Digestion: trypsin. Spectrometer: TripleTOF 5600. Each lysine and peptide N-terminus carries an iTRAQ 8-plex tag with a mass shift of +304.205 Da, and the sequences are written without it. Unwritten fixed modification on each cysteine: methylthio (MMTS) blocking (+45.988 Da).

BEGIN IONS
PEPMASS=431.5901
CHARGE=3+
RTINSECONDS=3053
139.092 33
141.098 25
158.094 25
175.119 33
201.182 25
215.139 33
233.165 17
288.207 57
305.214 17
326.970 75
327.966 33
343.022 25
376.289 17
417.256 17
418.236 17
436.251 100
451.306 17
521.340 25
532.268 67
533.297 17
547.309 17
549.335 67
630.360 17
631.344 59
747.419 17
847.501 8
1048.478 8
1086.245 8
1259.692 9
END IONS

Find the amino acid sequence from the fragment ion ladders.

The precursor is at m/z 431.5901, its charge is 3+, and its neutral mass is 1291.748 Da.

y ladder, starting at 19.018 for water plus a proton, read from the C-terminus:
y1 175.119: +156.101 = R
y2 288.207: +113.088 = L/I
y4 532.268: +244.061 = a gap (could be D + E, in either order)
y5 631.344: +99.076 = V
Between the last y ion and the whole peptide (MH+): 661.41 = residues not identified by this step

b ions, from the N-terminus, starting at a proton (1.007):
b1 436.251: +435.244 = M with the terminal +304.21
b2 549.335: +113.084 = L/I

Across the two ladders, b 549.335 to the complement of y 631.344: 113.08 = L/I

Combined: MLLV[244.061 Da]LR. These steps give only the mass of each gap. Leu and Ile weigh the same, so both are written L.

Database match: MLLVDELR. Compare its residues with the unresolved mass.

244.061 = DE (calculated 244.070)
Total: 1291.748 Da calculated, 1291.748 Da from the precursor.

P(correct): 99%
Ions assigned: y(1)-NH3 158.094 | y(1) 175.119 | y(2) 288.207 | whole tag 305.214 | b(1) 436.251 | a(2) 521.340 | y(4) 532.268 | b(2) 549.335 | y(5) 631.344